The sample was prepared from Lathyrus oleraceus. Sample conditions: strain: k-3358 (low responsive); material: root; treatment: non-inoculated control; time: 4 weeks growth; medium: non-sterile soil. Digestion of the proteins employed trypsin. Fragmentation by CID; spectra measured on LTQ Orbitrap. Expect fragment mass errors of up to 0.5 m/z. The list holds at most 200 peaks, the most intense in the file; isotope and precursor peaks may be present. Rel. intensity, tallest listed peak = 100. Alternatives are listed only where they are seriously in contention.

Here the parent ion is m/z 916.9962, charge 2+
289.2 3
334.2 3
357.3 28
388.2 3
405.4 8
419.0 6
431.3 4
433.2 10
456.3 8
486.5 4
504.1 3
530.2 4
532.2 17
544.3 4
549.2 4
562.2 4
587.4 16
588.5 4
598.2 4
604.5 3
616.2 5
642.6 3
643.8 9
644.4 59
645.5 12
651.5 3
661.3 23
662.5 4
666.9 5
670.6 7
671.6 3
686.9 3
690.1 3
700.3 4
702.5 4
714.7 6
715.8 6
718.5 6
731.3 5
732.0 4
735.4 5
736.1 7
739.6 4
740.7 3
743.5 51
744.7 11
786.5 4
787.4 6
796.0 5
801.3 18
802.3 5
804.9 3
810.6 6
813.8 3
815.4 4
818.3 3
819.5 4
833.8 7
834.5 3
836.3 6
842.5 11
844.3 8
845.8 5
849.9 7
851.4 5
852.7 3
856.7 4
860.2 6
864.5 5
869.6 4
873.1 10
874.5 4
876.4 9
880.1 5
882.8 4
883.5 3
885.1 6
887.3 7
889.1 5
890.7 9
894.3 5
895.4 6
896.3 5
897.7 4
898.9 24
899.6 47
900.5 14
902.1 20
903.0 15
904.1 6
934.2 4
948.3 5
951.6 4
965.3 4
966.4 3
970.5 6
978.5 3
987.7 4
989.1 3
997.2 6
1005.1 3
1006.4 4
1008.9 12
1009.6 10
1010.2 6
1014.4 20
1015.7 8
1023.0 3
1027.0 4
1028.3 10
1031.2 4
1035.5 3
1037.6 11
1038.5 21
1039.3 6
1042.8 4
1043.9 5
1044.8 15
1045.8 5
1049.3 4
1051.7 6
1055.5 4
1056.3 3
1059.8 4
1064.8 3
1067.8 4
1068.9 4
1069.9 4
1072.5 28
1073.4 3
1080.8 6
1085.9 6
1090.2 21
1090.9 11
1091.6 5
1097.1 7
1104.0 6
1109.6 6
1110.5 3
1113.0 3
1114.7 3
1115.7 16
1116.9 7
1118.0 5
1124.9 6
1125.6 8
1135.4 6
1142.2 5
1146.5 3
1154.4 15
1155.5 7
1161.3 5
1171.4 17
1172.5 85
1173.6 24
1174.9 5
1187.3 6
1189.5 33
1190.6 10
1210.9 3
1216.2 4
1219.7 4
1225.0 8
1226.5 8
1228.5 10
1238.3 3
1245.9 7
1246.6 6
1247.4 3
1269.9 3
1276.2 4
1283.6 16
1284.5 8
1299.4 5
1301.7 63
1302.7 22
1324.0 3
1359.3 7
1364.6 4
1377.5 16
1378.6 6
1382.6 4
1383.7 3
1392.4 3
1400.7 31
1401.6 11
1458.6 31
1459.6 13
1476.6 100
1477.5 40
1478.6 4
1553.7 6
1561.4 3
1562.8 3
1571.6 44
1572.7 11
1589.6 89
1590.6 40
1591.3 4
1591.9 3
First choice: IGYVVEGTDGVVGMVLPK
Confidence: 99%
Calculated monoisotopic mass: 1831.9754 Da
Cleavages seen: 14 of 17
Protein: Cupin type-1 domain-containing protein (KIW84_071598, A0A9D4ZW94)
Protein positions: 60-77
Taxon: Pisum sativum
Residues the ladder does not order: I1-Y3, P17-K18
Labelled peaks: 334.2 -> b3, 357.3 -> y3, 433.2 -> b4, 456.3 -> y4, 532.2 -> b5, 587.4 -> y5, 588.5 -> y5 isotope, 644.4 -> y6, 645.5 -> y6 isotope, 661.3 -> b6, 700.3 -> b7-H2O, 743.5 -> y7, 744.7 -> y7 isotope, 801.3 -> b8-H2O, 802.3 -> b8-H2O isotope, 819.5 -> b8, 842.5 -> y8, 899.6 -> y9, 900.5 -> y9 isotope, 1014.4 -> y10, 1072.5 -> b11-H2O, 1073.4 -> b11-H2O isotope, 1090.2 -> b11, 1115.7 -> y11, 1116.9 -> y11 isotope, 1171.4 -> b12-H2O, 1172.5 -> y12, 1173.6 -> y12 isotope, 1189.5 -> b12, 1190.6 -> b12 isotope, 1228.5 -> b13-H2O, 1283.6 -> y13-H2O, 1284.5 -> y13-H2O isotope, 1301.7 -> y13, 1302.7 -> y13 isotope, 1377.5 -> b14, 1378.6 -> b14 isotope, 1382.6 -> y14-H2O, 1400.7 -> y14, 1401.6 -> y14 isotope, 1458.6 -> b15-H2O, 1459.6 -> b15-H2O isotope, 1476.6 -> b15, 1477.5 -> b15 isotope, 1571.6 -> b16-H2O, 1572.7 -> b16-H2O isotope, 1589.6 -> b16, 1590.6 -> b16 isotope